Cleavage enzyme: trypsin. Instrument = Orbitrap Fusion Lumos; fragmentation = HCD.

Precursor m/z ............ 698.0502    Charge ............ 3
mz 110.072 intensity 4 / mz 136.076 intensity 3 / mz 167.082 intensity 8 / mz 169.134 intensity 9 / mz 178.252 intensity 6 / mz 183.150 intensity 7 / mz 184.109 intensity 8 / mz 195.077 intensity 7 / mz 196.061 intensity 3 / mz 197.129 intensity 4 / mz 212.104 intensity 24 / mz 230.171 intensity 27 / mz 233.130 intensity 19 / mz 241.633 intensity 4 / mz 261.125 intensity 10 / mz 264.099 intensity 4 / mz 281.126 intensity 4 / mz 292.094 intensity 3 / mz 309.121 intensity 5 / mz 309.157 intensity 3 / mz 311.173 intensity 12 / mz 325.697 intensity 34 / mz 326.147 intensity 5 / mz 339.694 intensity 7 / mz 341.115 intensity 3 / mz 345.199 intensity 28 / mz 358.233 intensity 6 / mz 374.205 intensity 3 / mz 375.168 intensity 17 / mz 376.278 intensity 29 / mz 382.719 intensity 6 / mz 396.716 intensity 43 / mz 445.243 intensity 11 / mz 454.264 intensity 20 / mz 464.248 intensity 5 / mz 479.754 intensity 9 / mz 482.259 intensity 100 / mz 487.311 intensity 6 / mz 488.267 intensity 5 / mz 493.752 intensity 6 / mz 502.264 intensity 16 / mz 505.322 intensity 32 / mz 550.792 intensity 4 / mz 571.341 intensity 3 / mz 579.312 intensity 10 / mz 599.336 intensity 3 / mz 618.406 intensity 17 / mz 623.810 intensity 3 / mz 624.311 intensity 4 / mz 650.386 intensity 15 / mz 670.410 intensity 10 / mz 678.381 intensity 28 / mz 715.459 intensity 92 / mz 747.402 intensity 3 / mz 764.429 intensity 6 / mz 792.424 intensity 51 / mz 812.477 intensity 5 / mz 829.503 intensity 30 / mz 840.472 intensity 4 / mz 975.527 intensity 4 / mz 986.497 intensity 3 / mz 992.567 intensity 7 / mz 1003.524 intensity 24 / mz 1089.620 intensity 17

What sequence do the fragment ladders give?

From precursor m/z 698.0502 and charge 3+, the neutral mass comes to 2091.129 Da.

y ions, from the C-terminus, starting at water plus a proton (19.018):
y1 376.278: +357.260 = K(+229.16)
y2 505.322: +129.044 = possibly E
y3 618.406: +113.084 = L/I
y4 715.459: +97.053 = P
y5 829.503: +114.044 = N
y6 992.567: +163.064 = Y
y7 1089.620: +97.053 = P
From the last y ion to the whole peptide (MH+): 1002.52 = unidentified residues

The b-ion series, read from the N-terminus, with a start of 1.007 (one proton):
b1 345.199: +344.192 = D with the terminal +229.16
b2 482.259: +137.060 = H
b3 579.312: +97.053 = P
b4 678.381: +99.069 = V
b5 792.424: +114.043 = N
b7 1003.524: +211.100 = maybe N + P; order not shown

Combined: [+229.1629]-DHPVN(211.100 Da)PYNPL(129.044 Da)K[+229.1629]. These steps give only the mass of each gap. I and L are not distinguished.

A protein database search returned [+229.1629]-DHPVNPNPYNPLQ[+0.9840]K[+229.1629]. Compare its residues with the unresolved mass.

The gap of 211.100 is PN, calculated 211.096.
The gap of 129.044 is Q[+0.9840], calculated 129.043.
Calculated mass 2091.115 Da; observed 2091.129 Da.

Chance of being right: 0.99
Identified fragments: 110.072 = imm(H), 136.076 = imm(Y), 169.134 = internal-PV-CO, 184.109 = internal-NP-CO, 197.129 = internal-PV, 212.104 = internal-NP, 230.171 = intact tag, 233.130 = internal-PY-CO, 241.633 = b2++, 261.125 = internal-PY, 309.157 = internal-PNP, 311.173 = internal-PVN, 326.147 = internal-NPN, 339.694 = b4++, 345.199 = b1, 358.233 = y4++, 375.168 = internal-NPY, 376.278 = y1, 396.716 = b5++, 445.243 = b6++, 454.264 = a2, 464.248 = b2-H2O, 482.259 = b2, 487.311 = y2-H2O, 493.752 = b7-NH3++, 502.264 = b7++, 505.322 = y2, 550.792 = b8++, 579.312 = b3, 618.406 = y3, 623.810 = b9-NH3++, 624.311 = b9-NH3++ M+1, 650.386 = a4, 678.381 = b4, 715.459 = y4, 764.429 = a5, 792.424 = b5, 812.477 = y5-NH3, 829.503 = y5, 975.527 = a7, 986.497 = b7-NH3, 992.567 = y6, 1003.524 = b7, 1089.620 = y7